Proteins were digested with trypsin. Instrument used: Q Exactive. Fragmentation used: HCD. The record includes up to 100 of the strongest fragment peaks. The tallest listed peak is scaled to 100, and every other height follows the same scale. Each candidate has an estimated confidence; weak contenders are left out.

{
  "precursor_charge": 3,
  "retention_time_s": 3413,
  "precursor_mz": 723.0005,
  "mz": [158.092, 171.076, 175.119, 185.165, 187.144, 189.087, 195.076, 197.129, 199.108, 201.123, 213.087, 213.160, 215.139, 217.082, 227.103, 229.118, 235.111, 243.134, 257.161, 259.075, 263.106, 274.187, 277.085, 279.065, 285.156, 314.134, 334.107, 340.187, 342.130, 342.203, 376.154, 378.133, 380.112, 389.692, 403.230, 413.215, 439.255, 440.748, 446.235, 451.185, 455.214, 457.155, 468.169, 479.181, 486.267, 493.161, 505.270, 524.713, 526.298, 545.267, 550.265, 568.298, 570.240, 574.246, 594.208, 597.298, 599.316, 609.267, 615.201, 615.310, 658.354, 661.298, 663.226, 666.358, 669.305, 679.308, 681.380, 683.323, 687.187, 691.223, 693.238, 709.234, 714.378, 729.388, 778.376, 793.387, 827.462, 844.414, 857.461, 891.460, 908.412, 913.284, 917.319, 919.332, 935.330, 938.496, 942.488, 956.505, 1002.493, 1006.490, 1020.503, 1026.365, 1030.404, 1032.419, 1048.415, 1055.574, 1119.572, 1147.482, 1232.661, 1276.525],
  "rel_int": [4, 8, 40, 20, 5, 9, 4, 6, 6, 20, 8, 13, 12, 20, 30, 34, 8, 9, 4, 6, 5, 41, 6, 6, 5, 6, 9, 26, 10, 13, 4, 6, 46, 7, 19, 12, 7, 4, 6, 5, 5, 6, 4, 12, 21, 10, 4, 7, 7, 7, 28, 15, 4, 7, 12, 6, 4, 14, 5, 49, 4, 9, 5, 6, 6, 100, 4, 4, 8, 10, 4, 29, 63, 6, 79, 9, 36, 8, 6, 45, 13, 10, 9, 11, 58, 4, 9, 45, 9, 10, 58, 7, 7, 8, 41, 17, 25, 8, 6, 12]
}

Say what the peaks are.
- y1, 175.119
- y2, 274.187
- y3, 403.230
- y4, 550.265
- y5, 679.308
- y6, 778.376
- y6²⁺, 389.692
- y7, 891.460
- y7²⁺, 446.235
- y8, 1020.503
- b3, 334.107
- b6, 663.226
- b10, 1147.482
- b11, 1276.525
- y1-NH3, 158.092
- y2-NH3, 257.161
- y4-CH4SO, 486.267
- y5-CH4SO, 615.310
- y5-H2O, 661.298
- y6-CH4SO, 714.378
- y7-CH4SO, 827.462
- y8-CH4SO, 956.505
- y8-H2O, 1002.493
- int ELV, 342.203
- int VEM[Oxidation], 376.154

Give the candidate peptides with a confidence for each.
ADM[Oxidation]VDDEELIELVEM[Oxidation]EVR 99%

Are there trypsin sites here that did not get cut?
No missed sites.